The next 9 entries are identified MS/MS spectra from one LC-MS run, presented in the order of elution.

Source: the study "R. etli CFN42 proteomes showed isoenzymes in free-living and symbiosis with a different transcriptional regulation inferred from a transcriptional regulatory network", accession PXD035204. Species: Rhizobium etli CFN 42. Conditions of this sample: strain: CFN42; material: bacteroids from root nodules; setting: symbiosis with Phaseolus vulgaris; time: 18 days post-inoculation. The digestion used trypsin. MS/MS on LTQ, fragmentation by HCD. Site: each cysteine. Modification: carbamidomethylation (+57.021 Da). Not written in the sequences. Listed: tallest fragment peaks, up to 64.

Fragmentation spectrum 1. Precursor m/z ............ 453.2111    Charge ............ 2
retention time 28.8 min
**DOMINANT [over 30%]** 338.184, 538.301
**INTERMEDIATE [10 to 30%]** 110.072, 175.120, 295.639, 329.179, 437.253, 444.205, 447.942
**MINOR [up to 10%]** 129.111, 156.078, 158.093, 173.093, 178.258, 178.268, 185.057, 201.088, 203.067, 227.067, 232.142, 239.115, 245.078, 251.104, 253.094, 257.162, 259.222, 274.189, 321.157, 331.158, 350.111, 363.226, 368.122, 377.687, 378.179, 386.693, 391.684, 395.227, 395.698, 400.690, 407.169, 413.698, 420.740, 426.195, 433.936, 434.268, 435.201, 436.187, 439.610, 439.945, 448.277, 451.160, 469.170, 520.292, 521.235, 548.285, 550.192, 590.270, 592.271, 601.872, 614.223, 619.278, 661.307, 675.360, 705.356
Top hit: DDHTYVR (0.99)
Chemical formula: C38H56N12O14
Matched intensity: 65%
Labelled peaks:
| m/z | ion |
|---|---|
| 110.072 | immonium H |
| 158.093 | y1-NH3 |
| 175.120 | y1 |
| 203.067 | a2 |
| 239.115 | internal HT |
| 253.094 | internal DH |
| 257.162 | y2-NH3 |
| 274.189 | y2 |
| 329.179 | y5-H2O²⁺ |
| 338.184 | y5²⁺ |
| 350.111 | b3-H2O |
| 368.122 | b3 |
| 386.693 | y6-H2O²⁺ |
| 395.698 | y6²⁺ |
| 437.253 | y3 |
| 444.205 | prec-H2O²⁺ |
| 451.160 | b4-H2O |
| 469.170 | b4 |
| 520.292 | y4-H2O |
| 538.301 | y4 |
| 614.223 | b5-H2O |
| 675.360 | y5 |

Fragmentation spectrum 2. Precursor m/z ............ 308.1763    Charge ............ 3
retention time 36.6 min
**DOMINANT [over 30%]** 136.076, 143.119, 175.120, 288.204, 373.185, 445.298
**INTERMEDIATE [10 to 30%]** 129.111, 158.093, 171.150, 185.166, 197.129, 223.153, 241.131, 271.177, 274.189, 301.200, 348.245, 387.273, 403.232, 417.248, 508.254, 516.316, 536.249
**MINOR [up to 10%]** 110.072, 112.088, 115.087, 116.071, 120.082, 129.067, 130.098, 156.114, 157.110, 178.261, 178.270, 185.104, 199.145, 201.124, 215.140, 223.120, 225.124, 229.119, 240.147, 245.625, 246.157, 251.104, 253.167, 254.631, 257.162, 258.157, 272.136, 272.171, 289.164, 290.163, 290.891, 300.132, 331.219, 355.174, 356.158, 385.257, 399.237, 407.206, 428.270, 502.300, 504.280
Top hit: TRDYVIR (0.99)
Chemical formula: C40H67N13O12
Matched intensity: 52%
Labelled peaks:
| m/z | ion |
|---|---|
| 112.088 | immonium R-NH3 |
| 136.076 | immonium Y |
| 157.110 | y1-H2O |
| 158.093 | y1-NH3 |
| 175.120 | y1 |
| 240.147 | b2-H2O |
| 241.131 | b2-NH3 |
| 258.157 | b2 |
| 271.177 | y2-NH3 |
| 272.136 | internal RD |
| 288.204 | y2 |
| 355.174 | b3-H2O |
| 356.158 | b3-NH3 |
| 373.185 | b3 |
| 387.273 | y3 |
| 508.254 | a4 |
| 536.249 | b4 |

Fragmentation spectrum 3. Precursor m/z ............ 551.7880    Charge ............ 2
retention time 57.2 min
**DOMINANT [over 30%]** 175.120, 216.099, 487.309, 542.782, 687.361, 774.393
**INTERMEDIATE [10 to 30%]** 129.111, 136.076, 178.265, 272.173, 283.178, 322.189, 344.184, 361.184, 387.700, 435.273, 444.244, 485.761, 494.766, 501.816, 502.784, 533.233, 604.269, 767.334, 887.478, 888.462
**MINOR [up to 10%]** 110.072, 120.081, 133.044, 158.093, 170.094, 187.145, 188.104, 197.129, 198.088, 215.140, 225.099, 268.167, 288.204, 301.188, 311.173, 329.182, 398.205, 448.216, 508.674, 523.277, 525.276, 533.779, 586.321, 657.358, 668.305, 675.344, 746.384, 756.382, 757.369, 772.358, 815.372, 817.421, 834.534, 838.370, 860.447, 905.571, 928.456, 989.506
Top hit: GGTLSHDFIR (0.99)
Chemical formula: C48H75N15O15
Matched intensity: 58%
Labelled peaks:
| m/z | ion |
|---|---|
| 110.072 | immonium H |
| 120.081 | immonium F |
| 158.093 | y1-NH3 |
| 175.120 | y1 |
| 187.145 | internal TL-CO |
| 188.104 | a3 |
| 197.129 | internal TL-H2O |
| 198.088 | b3-H2O |
| 215.140 | internal TL |
| 216.099 | b3 |
| 225.099 | internal SH |
| 288.204 | y2 |
| 301.188 | a4 |
| 311.173 | b4-H2O |
| 329.182 | b4 |
| 344.184 | y5²⁺ |
| 387.700 | y6²⁺ |
| 398.205 | b5-H2O |
| 435.273 | y3 |
| 444.244 | y7²⁺ |
| 485.761 | y8-H2O²⁺ |
| 494.766 | y8²⁺ |
| 523.277 | y9²⁺ |
| 542.782 | prec-H2O²⁺ |
| 668.305 | b7 |
| 687.361 | y5 |
| 756.382 | y6-H2O |
| 757.369 | y6-NH3 |
| 774.393 | y6 |
| 815.372 | b8 |
| 887.478 | y7 |
| 928.456 | b9 |

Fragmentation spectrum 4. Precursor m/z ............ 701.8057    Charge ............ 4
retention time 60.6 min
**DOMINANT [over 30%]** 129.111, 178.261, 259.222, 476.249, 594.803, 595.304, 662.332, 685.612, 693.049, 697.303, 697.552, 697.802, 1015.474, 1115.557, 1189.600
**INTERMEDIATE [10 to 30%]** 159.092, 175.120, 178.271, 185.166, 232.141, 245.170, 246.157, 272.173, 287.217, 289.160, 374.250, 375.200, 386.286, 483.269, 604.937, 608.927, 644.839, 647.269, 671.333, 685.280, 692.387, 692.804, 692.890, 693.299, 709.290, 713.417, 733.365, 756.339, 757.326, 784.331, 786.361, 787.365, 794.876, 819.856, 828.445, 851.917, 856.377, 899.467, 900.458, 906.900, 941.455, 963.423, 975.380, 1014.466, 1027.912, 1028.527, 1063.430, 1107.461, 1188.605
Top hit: QPDLHGGDGDTGDRPHGEDDAWTEAR (0.90)
Chemical formula: C114H166N38O46
Matched intensity: 39%
Labelled peaks:
| m/z | ion |
|---|---|
| 159.092 | immonium W |
| 175.120 | y1 |
| 246.157 | y2 |
| 375.200 | y3 |
| 476.249 | y4 |
| 604.937 | y16³⁺ |
| 662.332 | y5 |
| 697.303 | prec-H2O⁴⁺ |
| 697.552 | prec-NH3⁴⁺ |
| 697.802 | prec-NH3⁴⁺+i |
| 733.365 | y6 |
| 784.331 | y22³⁺ |
| 819.856 | b16-NH3²⁺ |
| 856.377 | y15²⁺ |
| 906.900 | y16²⁺ |
| 963.423 | y8 |
| 975.380 | b10-NH3 |
| 1027.912 | b20-NH3²⁺ |
| 1063.430 | b21-NH3²⁺ |
| 1107.461 | y21²⁺ |

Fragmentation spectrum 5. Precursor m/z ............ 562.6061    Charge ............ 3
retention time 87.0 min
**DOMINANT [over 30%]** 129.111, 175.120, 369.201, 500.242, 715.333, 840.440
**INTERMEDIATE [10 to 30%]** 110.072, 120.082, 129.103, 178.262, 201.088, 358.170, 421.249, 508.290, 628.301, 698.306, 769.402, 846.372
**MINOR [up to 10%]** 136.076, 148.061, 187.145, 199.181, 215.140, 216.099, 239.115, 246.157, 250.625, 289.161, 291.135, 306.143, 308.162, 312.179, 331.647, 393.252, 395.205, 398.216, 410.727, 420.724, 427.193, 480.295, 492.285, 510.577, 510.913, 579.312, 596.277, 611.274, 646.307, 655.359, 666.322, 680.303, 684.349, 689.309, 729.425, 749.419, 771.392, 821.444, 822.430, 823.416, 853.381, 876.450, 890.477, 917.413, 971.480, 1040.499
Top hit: GVTHLFNAMSQMGHR (0.99)
Chemical formula: C71H112N24O20S2
Matched intensity: 67%
Labelled peaks:
| m/z | ion |
|---|---|
| 110.072 | immonium H |
| 120.082 | immonium F |
| 129.103 | a2 |
| 175.120 | y1 |
| 216.099 | internal SQ |
| 239.115 | internal TH |
| 250.625 | y4²⁺ |
| 306.143 | y5-NH3²⁺ |
| 312.179 | y2 |
| 358.170 | y6²⁺ |
| 369.201 | y3 |
| 395.205 | b4 |
| 420.724 | b8²⁺ |
| 480.295 | a5 |
| 500.242 | y4 |
| 508.290 | b5 |
| 510.577 | y13³⁺ |
| 510.913 | y13³⁺+i |
| 611.274 | y5-NH3 |
| 628.301 | y5 |
| 646.307 | y11²⁺ |
| 655.359 | b6 |
| 698.306 | y6-NH3 |
| 715.333 | y6 |
| 769.402 | b7 |
| 822.430 | b8-H2O |
| 823.416 | b8-NH3 |
| 840.440 | b8 |
| 846.372 | y7 |
| 917.413 | y8 |
| 971.480 | b9 |
| 1040.499 | b10-H2O |

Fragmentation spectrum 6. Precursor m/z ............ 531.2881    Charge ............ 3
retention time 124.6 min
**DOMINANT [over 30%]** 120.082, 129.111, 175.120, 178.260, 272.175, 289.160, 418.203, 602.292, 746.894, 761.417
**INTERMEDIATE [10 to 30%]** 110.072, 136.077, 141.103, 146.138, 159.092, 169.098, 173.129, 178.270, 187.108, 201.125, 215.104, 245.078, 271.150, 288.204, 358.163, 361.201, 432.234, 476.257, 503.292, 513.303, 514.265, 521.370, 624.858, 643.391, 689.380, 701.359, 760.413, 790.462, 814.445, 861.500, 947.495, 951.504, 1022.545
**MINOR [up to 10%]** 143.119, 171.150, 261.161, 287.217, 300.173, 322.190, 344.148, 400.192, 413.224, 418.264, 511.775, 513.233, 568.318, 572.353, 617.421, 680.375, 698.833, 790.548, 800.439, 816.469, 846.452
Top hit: VDELLAHLVGSGEPR (0.99)
Chemical formula: C69H114N20O23
Matched intensity: 33%
Labelled peaks:
| m/z | ion |
|---|---|
| 110.072 | immonium H |
| 175.120 | y1 |
| 187.108 | a2 |
| 215.104 | b2 |
| 272.175 | y2 |
| 322.190 | internal LAH |
| 344.148 | b3 |
| 358.163 | internal DEL |
| 476.257 | y9²⁺ |
| 511.775 | y10²⁺ |
| 568.318 | y11²⁺ |
| 602.292 | y6 |
| 624.858 | y12²⁺ |
| 680.375 | y13-H2O²⁺ |
| 689.380 | y13²⁺ |
| 701.359 | y7 |
| 746.894 | y14²⁺ |
| 814.445 | y8 |
| 951.504 | y9 |
| 1022.545 | y10 |

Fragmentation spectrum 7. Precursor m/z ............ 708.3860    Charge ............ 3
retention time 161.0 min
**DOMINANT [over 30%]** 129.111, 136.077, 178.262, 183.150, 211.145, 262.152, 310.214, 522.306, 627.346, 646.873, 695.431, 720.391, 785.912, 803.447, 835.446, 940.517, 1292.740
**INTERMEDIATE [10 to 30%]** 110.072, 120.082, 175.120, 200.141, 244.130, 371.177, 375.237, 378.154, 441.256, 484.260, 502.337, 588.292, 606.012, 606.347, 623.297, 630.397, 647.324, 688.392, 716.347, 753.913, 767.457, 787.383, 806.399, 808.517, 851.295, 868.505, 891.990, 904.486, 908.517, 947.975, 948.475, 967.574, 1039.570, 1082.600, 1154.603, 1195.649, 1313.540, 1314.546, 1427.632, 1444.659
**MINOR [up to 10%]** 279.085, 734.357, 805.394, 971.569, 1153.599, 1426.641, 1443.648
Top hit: SGVPIVMM[Oxidation]PLDVTHQLLTR (0.95)
Chemical formula: C93H159N25O27S2
Matched intensity: 45%
Labelled peaks:
| m/z | ion |
|---|---|
| 110.072 | immonium H |
| 175.120 | y1 |
| 244.130 | b3 |
| 310.214 | internal VPI |
| 378.154 | internal VMM[Oxidation] |
| 441.256 | internal PIVM |
| 502.337 | y4 |
| 588.292 | internal PIVMM[Oxidation] |
| 627.346 | y16³⁺ |
| 630.397 | y5 |
| 646.873 | y11²⁺ |
| 688.392 | y12-CH4SO²⁺ |
| 720.391 | y12²⁺ |
| 753.913 | y13-CH4SO²⁺ |
| 767.457 | y6 |
| 785.912 | y13²⁺ |
| 803.447 | y14-CH4SO²⁺ |
| 835.446 | y14²⁺ |
| 868.505 | y7 |
| 891.990 | y15²⁺ |
| 908.517 | y16-CH4SO²⁺ |
| 940.517 | y16²⁺ |
| 967.574 | y8 |
| 1082.600 | y9 |
| 1292.740 | y11 |

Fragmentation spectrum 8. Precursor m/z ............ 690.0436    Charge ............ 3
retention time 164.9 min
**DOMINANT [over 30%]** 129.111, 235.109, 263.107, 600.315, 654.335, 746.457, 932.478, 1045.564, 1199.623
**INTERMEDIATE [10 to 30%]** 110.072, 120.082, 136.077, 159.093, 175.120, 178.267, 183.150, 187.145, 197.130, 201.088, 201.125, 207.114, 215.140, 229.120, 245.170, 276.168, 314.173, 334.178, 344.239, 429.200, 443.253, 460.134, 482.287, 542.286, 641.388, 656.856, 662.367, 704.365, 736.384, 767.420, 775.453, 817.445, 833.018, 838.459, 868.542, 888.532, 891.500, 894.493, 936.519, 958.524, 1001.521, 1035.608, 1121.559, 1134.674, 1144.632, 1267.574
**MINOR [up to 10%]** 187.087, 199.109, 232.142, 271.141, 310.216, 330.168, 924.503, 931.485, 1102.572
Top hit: LTLDIAEIPTYAIGDIHGR (0.99)
Chemical formula: C93H150N24O29
Matched intensity: 33%
Labelled peaks:
| m/z | ion |
|---|---|
| 110.072 | immonium H |
| 136.077 | immonium Y |
| 175.120 | y1 |
| 187.145 | a2 |
| 197.130 | b2-H2O |
| 215.140 | b2 |
| 232.142 | y2 |
| 310.216 | b3-H2O |
| 314.173 | internal IAE |
| 330.168 | internal TLD |
| 429.200 | internal DIAE |
| 443.253 | b4 |
| 482.287 | y4 |
| 600.315 | y11²⁺ |
| 654.335 | y6 |
| 656.856 | y12²⁺ |
| 767.420 | y7 |
| 838.459 | y8 |
| 1001.521 | y9 |
| 1102.572 | y10 |
| 1199.623 | y11 |

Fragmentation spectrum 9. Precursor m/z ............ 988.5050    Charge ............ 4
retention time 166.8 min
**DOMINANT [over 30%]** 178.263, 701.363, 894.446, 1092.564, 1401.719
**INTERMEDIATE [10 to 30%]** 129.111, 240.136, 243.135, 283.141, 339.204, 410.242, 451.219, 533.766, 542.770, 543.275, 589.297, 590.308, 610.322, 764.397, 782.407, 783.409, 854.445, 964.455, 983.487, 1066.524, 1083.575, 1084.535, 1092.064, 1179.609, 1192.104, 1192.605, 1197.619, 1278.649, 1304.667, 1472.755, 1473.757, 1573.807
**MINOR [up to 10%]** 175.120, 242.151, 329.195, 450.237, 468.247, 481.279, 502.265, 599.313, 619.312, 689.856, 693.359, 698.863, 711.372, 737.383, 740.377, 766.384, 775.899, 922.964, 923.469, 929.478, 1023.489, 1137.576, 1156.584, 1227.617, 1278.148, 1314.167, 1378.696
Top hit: QPLEPAFAETLQATAAEPAAVAAETAPPALEPAHSPTER (0.98)
Chemical formula: C174H272N46O59
Matched intensity: 69%
Labelled peaks:
| m/z | ion |
|---|---|
| 175.120 | y1 |
| 240.136 | internal PAA |
| 242.151 | internal LQ |
| 243.135 | internal LE |
| 339.204 | b3 |
| 410.242 | internal PAAVA |
| 450.237 | b4-H2O |
| 451.219 | b4-NH3 |
| 468.247 | b4 |
| 481.279 | internal PAAVAA |
| 502.265 | y4 |
| 589.297 | y5 |
| 619.312 | b6-NH3 |
| 701.363 | y13²⁺ |
| 766.384 | b7-NH3 |
| 783.409 | b7 |
| 854.445 | b8 |
| 894.446 | y8 |
| 922.964 | y18²⁺ |
| 923.469 | y18²⁺+i |
| 983.487 | b9 |
| 1023.489 | y9 |
| 1066.524 | b10-H2O |
| 1084.535 | b10 |
| 1092.064 | y22²⁺ |
| 1092.564 | y22²⁺+i |
| 1156.584 | y23²⁺ |
| 1179.609 | b11-H2O |
| 1192.104 | y24²⁺ |
| 1192.605 | y24²⁺+i |
| 1197.619 | b11 |
| 1227.617 | y25²⁺ |
| 1278.148 | y26²⁺ |
| 1278.649 | y26²⁺+i |
| 1304.667 | y12 |
| 1378.696 | b13-H2O |
| 1401.719 | y13 |
| 1472.755 | y14 |
| 1473.757 | y14+i |
| 1573.807 | y15 |